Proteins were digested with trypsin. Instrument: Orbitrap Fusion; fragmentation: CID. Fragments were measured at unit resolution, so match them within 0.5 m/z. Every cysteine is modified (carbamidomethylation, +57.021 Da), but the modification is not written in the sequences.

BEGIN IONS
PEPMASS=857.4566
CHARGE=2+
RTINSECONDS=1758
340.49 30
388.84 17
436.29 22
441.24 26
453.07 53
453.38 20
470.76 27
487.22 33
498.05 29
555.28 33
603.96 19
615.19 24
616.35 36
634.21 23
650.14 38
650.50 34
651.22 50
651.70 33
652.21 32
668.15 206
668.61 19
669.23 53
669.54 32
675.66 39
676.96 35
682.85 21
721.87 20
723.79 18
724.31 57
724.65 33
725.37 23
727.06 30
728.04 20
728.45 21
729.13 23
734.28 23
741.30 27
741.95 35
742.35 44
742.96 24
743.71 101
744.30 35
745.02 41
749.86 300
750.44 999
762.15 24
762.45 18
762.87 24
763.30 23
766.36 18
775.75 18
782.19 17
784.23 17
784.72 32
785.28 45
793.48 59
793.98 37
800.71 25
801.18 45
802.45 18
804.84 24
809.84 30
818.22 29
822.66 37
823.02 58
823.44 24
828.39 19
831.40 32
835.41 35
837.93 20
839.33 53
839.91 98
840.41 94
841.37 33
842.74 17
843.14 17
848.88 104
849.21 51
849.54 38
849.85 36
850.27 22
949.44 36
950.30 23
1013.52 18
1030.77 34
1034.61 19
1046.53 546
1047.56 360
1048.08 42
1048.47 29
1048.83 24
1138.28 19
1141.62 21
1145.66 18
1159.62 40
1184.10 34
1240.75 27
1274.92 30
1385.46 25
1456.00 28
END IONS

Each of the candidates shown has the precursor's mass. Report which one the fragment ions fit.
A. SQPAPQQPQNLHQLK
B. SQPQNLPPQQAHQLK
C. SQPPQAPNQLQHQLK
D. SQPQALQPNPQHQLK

SQPQNLPPQQAHQLK, option B. A count of matched b and y ions gives 4 for A, 10 for B, 4 for C and 6 for D.

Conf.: 0.99
Peak annotations: y6 724.31, y8 949.44, y9 1046.53, y10 1159.62, y13^2+ 749.86, b4 441.24, b5 555.28, b6 668.15, y7-17 835.41, b6-17 651.22, y8 isotope 950.30, y9 isotope 1047.56